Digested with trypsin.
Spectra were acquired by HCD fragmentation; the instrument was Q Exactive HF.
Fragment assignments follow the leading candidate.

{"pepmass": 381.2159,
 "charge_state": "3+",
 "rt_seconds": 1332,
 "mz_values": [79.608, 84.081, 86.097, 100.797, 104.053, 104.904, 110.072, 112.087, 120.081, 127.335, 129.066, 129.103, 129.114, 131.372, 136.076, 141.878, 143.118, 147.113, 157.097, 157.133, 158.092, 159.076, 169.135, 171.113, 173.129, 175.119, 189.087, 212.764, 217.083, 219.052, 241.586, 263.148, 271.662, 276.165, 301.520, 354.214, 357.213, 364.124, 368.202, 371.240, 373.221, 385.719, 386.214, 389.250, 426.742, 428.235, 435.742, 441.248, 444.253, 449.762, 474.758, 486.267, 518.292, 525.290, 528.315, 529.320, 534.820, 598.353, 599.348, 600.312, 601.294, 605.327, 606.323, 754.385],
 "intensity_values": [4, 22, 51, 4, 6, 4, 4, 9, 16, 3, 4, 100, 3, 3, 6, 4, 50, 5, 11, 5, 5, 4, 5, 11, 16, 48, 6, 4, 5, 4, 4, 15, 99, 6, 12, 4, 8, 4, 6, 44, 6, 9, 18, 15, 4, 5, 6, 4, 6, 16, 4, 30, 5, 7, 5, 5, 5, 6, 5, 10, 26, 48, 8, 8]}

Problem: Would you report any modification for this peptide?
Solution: No reportable modification.

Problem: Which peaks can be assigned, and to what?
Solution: 112.087 (immonium R-NH3); 129.114 (immonium R); 143.118 (a2+); 158.092 (y1-NH3+); 171.113 (b2+); 175.119 (y1+); 354.214 (y3-NH3+); 371.240 (y3+); 426.742 (y7-H2O++); 435.742 (y7++); 486.267 (y4+)

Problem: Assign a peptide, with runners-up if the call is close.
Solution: AVTVERDPVR
Probability correct: 99%